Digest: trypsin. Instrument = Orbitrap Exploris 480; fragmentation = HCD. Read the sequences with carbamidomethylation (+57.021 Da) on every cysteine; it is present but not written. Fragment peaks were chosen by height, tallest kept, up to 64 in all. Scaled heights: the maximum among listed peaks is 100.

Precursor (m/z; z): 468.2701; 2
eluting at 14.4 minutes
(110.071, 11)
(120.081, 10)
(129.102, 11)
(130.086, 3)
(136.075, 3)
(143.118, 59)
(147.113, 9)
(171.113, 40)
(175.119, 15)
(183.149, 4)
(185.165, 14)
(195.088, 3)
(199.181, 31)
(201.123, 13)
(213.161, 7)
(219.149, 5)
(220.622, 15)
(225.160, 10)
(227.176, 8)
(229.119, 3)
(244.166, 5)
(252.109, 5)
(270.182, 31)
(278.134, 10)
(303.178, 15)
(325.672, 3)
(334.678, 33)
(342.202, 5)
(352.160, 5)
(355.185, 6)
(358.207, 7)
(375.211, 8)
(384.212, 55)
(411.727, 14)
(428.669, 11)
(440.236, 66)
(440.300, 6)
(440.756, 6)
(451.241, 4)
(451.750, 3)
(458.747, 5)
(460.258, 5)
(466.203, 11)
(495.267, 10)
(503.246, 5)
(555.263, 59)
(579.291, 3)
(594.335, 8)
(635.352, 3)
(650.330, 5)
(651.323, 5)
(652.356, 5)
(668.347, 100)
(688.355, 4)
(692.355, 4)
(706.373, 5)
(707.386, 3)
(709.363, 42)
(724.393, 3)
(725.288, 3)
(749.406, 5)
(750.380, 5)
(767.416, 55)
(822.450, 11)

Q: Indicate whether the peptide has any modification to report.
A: No, there is none to report.

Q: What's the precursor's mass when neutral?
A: Using (m/z − 1.00728) × 2, the mass is 934.526 Da.

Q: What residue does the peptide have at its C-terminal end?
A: K, lysine.

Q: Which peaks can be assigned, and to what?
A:
y1 +K	147.113
y2 +P	244.166
y3 +N	358.207
y4 +H	495.267
y5 +V	594.335
y6 +D	709.363
y6^2	355.185
y7 +L	822.450
y7^2	411.727
b2 +LL	227.176
b3 +D	342.202
y1-H2O	129.102
y1-NH3	130.086
a2	199.181
imm H	110.071

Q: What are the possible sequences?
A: LLDVHNPK
ID confidence: 99%
Next best: none in contention

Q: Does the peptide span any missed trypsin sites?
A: None were missed.

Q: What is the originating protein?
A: Peptidyl-prolyl cis-trans isomerase FKBP10 (Fkbp10, Q61576), residues 257 to 264.

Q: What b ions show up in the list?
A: b2 and b3.